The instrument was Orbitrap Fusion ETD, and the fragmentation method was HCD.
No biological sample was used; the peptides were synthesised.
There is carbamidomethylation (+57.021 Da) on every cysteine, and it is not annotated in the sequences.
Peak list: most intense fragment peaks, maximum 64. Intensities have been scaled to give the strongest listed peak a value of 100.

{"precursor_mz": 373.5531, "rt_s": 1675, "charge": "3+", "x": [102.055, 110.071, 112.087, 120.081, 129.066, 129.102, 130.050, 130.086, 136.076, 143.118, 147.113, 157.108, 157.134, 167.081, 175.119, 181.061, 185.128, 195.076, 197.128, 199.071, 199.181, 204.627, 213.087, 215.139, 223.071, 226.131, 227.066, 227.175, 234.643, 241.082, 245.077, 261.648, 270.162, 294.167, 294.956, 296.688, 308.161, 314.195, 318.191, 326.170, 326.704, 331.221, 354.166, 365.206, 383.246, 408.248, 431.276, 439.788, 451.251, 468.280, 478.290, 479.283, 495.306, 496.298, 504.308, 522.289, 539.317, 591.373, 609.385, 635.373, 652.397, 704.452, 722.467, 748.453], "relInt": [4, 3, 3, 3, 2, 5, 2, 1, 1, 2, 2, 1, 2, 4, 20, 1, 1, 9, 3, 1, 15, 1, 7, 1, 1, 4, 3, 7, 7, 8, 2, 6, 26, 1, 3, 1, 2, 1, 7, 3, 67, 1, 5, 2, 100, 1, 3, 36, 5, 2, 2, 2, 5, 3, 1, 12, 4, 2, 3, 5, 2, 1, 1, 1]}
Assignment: [Gln->pyro-Glu]-QEILLAHRR (confident, 99%)
Modified residues: cyclisation to pyroglutamate on the N-terminus | Elemental formula: C49H83N17O13 | Residues whose order the peaks leave open: none
What each peak is:
mz,ion
102.055,imm E
110.071,imm H
112.087,imm R-NH3
157.108,y(1)-H2O
157.134,internal-LA-CO
175.119,y(1)
185.128,internal-LA
199.181,internal-IL-CO
213.087,a(2)
223.071,b(2)-H2O
226.131,y(3)-NH3^2+
227.175,internal-IL
234.643,y(3)^2+
241.082,b(2)
261.648,y(4)-NH3^2+
270.162,y(4)^2+
294.167,internal-HR
314.195,y(2)-NH3
318.191,y(5)-NH3^2+
326.170,a(3)
326.704,y(5)^2+
331.221,y(2)
354.166,b(3)
365.206,internal-AHR
383.246,y(6)^2+
431.276,y(7)-NH3^2+
439.788,y(7)^2+
451.251,y(3)-NH3
468.280,y(3)
478.290,internal-LAHR
495.306,y(8)-H2O^2+
504.308,y(8)^2+
522.289,y(4)-NH3
539.317,y(4)
635.373,y(5)-NH3
652.397,y(5)
748.453,y(6)-NH3